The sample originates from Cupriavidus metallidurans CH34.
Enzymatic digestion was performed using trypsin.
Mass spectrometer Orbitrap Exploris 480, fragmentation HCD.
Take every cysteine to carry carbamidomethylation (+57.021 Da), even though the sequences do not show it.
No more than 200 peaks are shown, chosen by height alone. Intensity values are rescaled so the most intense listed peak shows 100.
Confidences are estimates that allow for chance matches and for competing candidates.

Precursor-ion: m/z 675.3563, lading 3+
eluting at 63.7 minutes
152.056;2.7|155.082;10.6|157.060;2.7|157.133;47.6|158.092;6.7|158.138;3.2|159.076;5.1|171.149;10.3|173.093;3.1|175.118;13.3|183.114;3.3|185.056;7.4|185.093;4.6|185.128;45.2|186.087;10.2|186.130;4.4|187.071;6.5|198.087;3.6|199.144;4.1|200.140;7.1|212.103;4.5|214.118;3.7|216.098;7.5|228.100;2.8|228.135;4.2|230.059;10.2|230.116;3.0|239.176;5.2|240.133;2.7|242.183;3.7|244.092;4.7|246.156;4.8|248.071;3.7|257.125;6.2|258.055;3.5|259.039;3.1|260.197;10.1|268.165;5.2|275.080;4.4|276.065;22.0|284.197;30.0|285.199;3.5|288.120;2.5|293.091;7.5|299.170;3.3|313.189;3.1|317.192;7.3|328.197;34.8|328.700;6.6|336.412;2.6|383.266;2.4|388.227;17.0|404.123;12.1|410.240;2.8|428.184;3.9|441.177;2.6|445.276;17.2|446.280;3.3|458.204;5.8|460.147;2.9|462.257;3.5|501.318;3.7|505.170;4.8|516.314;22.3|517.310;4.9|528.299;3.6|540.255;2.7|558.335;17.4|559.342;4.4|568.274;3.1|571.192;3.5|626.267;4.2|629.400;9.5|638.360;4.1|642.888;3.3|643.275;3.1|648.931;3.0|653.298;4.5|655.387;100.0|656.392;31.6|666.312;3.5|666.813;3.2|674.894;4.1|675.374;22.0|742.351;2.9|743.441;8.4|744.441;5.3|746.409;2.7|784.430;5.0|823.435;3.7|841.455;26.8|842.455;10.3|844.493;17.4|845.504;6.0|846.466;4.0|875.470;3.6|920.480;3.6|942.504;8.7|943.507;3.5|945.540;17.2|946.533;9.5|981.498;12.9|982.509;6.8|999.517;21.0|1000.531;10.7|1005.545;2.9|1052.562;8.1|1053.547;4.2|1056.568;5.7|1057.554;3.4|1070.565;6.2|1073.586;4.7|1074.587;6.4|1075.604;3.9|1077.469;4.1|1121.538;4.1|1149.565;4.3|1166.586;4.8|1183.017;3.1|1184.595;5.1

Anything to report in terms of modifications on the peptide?
No, none to report.

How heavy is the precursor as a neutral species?
The calculation (m/z − 1.00728) × 3 returns 2023.047 Da.

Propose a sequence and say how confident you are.
1) AIVVNTGNANAGTGEPGLAAAR [99%]

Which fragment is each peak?
155.082 (internal PG); 157.133 (a2); 158.092 (y1-NH3); 158.138 (a2 M+1); 159.076 (internal TG); 171.149 (internal VV-CO); 175.118 (y1); 185.128 (b2); 186.087 (internal NA); 186.130 (b2 M+1); 187.071 (internal GE); 198.087 (internal NT-H2O); 199.144 (internal VV); 214.118 (internal VN); 216.098 (internal NT); 246.156 (y2); 257.125 (internal ANA); 268.165 (internal PGL); 284.197 (b3); 285.199 (b3 M+1); 288.120 (internal TGE); 313.189 (internal VVN); 317.192 (y3); 328.197 (y7++); 328.700 (y7++ M+1); 383.266 (b4); 388.227 (y4); 410.240 (internal PGLAA); 501.318 (y5); 558.335 (y6); 559.342 (y6 M+1); 638.360 (b7-NH3); 655.387 (b7); 656.392 (b7 M+1); 784.430 (y8); 823.435 (b9-NH3); 841.455 (y9); 842.455 (y9 M+1); 920.480 (y20++); 942.504 (y10); 943.507 (y10 M+1); 981.498 (y11-H2O); 982.509 (y11-H2O M+1); 999.517 (y11); 1052.562 (y12-H2O); 1053.547 (y12-NH3); 1070.565 (y12); 1166.586 (b13-NH3); 1184.595 (y13)

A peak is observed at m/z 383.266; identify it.
That peak, m/z 383.266, is b4: the first 4 residues (AIVV), charge 1+.

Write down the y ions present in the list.
y1, y2, y3, y4, y5, y6, y7, y8, y9, y10, y11, y12, y13 and y20.